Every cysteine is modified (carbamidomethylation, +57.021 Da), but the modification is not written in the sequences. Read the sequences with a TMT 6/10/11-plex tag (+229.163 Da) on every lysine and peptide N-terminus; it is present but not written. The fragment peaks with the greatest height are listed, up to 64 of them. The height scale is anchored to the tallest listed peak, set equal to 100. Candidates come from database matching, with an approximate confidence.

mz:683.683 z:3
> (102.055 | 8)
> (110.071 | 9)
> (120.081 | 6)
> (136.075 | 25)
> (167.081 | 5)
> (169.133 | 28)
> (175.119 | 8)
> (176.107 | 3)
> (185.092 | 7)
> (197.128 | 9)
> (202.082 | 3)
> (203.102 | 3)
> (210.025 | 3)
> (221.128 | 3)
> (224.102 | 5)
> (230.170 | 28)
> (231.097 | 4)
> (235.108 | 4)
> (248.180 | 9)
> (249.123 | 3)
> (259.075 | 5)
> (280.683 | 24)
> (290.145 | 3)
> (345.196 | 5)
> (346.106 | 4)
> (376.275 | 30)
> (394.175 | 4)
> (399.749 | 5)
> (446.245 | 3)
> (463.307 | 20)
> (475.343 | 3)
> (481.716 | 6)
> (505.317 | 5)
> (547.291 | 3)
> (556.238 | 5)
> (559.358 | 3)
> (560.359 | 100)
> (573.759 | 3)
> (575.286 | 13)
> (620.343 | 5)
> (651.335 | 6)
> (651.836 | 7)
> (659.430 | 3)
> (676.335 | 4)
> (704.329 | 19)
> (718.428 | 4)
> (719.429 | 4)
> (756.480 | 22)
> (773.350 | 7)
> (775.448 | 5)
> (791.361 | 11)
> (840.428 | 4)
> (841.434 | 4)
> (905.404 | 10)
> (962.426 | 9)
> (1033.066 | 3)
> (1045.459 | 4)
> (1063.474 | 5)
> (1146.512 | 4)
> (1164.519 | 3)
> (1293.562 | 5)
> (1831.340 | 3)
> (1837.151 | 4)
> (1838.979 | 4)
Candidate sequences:
1. DTEESNGTTEPVPSK | 99%
Mods: only the fixed ones; Molecular formula: C80[13C]8H143N19[15N]2O34; Explained intensity: 69%; Cleavages seen: 14 of 14; Protein match: Beta-gamma crystallin domain containing 3 (Crybg3, A0A338P6N4); Organism: Mus musculus; Precursor neutral mass: 2048.027 Da; Order taken from the database: none
Marked peaks: 560.359 = y3, 376.275 = y1, 230.170 = intact tag, 169.133 = internal PV-CO, 280.683 = y3++, 756.480 = y5, 463.307 = y2, 704.329 = b4, 575.286 = b3, 791.361 = b5, 905.404 = b6, 197.128 = internal PV, 962.426 = b7, 102.055 = imm. E, 185.092 = internal PS, 773.350 = b5-H2O, 1293.562 = b10, 1063.474 = b8, 167.081 = internal PS-H2O, 345.196 = b1, 676.335 = a4, 231.097 = internal TE, 1045.459 = b8-H2O, 1146.512 = b9-H2O, 659.430 = y4, 446.245 = b2, 547.291 = a3, 202.082 = internal SN, 1164.519 = b9, 203.102 = internal TT

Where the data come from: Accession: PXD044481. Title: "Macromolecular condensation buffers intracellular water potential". In terms of species, the sample is from Mus musculus. Experimental condition: material: primary lung fibroblasts; tmt channels: control, hypoosmotic, hyperosmotic, low temperature, high temperature (duplicates) mixed in one run. Proteins were digested with trypsin. Recorded with HCD fragmentation (instrument: Q Exactive).